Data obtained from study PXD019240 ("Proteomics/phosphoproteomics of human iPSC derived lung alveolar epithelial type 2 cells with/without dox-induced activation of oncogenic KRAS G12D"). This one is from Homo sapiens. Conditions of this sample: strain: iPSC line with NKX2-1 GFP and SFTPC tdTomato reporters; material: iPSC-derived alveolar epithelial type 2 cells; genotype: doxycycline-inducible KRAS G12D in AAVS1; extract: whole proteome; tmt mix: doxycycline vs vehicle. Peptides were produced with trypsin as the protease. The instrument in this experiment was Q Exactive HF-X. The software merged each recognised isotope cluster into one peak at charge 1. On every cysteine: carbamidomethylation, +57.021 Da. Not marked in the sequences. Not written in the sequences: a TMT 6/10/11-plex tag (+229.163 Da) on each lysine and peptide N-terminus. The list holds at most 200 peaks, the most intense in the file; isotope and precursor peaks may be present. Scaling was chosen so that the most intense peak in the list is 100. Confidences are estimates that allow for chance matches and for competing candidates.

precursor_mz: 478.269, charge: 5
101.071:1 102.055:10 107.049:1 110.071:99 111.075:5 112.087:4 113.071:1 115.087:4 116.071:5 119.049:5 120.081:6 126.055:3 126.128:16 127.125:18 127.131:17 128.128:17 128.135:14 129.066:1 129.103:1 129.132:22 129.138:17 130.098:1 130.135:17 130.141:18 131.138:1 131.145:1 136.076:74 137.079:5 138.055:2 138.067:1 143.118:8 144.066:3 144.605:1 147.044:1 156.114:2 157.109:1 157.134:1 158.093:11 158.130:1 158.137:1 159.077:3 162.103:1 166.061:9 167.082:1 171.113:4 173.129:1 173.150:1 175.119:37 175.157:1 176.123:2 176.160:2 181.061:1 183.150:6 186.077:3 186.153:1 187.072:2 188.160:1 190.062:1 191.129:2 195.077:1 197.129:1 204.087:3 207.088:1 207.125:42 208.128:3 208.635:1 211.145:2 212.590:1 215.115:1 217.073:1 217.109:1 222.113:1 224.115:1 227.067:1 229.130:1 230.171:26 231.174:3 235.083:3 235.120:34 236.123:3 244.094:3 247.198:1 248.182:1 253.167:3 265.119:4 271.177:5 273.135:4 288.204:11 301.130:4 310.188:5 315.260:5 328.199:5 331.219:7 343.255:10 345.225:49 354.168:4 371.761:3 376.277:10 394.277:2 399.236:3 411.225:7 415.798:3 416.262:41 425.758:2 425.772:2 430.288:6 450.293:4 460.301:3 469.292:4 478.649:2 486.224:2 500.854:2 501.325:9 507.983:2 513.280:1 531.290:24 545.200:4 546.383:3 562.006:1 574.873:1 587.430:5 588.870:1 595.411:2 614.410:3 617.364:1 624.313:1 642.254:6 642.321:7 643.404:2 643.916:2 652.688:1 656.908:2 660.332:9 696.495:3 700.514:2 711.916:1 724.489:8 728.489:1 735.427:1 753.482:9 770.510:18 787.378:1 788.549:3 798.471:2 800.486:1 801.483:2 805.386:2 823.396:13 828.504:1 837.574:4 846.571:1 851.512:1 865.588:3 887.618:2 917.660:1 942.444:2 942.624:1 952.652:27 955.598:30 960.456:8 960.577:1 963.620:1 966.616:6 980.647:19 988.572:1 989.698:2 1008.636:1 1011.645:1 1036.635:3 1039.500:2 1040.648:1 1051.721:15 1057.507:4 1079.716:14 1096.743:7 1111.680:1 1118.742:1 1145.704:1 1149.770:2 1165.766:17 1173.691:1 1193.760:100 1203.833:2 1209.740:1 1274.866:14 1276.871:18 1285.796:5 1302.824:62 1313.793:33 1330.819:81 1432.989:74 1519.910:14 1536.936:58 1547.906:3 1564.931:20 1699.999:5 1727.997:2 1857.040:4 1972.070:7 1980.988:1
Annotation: 175.12 = y1 +R; 288.20 = y2 +L; 144.61 = y2^2; 345.23 = y3 +G; 416.26 = y4 +A; 208.64 = y4^2; 531.29 = y5 +D; 660.33 = y6 +E; 823.40 = y7 +Y; 960.46 = y8 +H; 1057.51 = y9 +P; 343.26 = b1 +L; 430.29 = b2 +S; 501.33 = b3 +A; 614.41 = b4 +L; 770.51 = b5 +R; 980.65 = b7 +PI; 1079.72 = b8 +V; 1193.76 = b9 +N; 1330.82 = b10 +H; 1564.93 = b12 +PH; 1728.00 = b13 +Y; 1857.04 = b14 +E; 1972.07 = b15 +D; 157.11 = y1-H2O; 158.09 = y1-NH3; 271.18 = y2-NH3; 328.20 = y3-NH3; 399.24 = y4-NH3; 513.28 = y5-H2O; 642.32 = y6-H2O; 805.39 = y7-H2O; 942.44 = y8-H2O; 1039.50 = y9-H2O; 753.48 = b5-NH3; 425.77 = b6-NH3^2; 963.62 = b7-NH3; 588.87 = b9-NH3^2; 1313.79 = b10-NH3; 656.91 = b10-H2O^2; 1547.91 = b12-NH3; 315.26 = a1; 952.65 = a7; 1051.72 = a8; 1165.77 = a9; 1302.82 = a10; 1536.94 = a12; 1700.00 = a13; 101.07 = int(AG-CO); 129.07 = int(AG); 143.12 = int(GL-CO); 159.08 = int(SA); 171.11 = int(GL); 183.15 = int(PI-CO); 187.07 = int(DA); 207.13 = int(HP-CO); 211.15 = int(PI); 235.12 = int(HP); 244.09 = int(DAG); 273.14 = int(HY-CO); 301.13 = int(HY); 486.22 = int(NHPH); 545.20 = int(HYED); 642.25 = int(PHYED); 102.06 = Imm-E; 110.07 = Imm-H; 112.09 = Imm-R-NH3; 136.08 = Imm-Y; 230.17 = intact tag; 126.13 = reporter; 127.13 = reporter; 127.13 = reporter; 128.13 = reporter; 128.14 = reporter; 129.13 = reporter; 129.14 = reporter; 130.14 = reporter; 130.14 = reporter; 131.14 = reporter; 131.15 = reporter; 111.08 = Imm-H M+1; 137.08 = Imm-Y M+1; 176.12 = y1 M+1; 208.13 = int(HP-CO) M+1; 231.17 = intact tag M+1; 236.12 = int(HP) M+1
Interpretation: LSALRPIVNHPHYEDAGLR (0.99)
Modifications: only the fixed ones | Chemical formula: C104[13C]4H172N31[15N]O29 | Monoisotopic mass: 2386.3073 Da | Cleavages seen: 17 of 18 | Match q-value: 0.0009 | Protein: Protein C-mannosyl-transferase DPY19L1 (DPY19L1, Q2PZI1) | Protein positions: 564-582 | Taxon: Homo sapiens